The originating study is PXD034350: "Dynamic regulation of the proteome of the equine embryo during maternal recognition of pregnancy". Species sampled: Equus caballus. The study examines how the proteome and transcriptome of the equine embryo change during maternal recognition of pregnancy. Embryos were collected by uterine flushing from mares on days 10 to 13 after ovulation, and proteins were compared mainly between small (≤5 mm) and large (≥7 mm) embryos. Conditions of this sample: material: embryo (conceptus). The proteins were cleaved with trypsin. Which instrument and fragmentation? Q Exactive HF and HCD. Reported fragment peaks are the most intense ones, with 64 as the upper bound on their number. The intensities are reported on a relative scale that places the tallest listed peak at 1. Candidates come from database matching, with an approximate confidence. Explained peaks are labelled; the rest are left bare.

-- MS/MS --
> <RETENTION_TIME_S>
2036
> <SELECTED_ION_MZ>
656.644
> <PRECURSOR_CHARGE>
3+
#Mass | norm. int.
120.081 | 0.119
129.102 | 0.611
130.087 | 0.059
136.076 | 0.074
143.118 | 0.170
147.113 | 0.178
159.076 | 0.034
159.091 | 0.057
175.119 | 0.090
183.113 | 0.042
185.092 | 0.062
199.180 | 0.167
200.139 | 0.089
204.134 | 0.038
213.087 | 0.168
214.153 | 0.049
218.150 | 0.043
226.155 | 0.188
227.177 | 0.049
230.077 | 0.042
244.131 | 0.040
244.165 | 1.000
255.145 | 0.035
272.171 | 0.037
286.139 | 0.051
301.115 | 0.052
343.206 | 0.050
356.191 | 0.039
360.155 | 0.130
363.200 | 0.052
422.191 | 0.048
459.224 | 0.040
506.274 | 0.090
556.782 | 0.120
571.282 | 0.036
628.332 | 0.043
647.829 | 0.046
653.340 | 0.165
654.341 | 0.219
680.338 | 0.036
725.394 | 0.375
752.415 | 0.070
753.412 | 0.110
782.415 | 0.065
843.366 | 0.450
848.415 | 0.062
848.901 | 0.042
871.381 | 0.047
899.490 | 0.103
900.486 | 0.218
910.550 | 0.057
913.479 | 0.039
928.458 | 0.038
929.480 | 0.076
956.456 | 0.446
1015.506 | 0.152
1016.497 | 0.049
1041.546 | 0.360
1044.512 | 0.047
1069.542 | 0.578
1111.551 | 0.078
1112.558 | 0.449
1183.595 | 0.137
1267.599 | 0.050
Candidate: not identified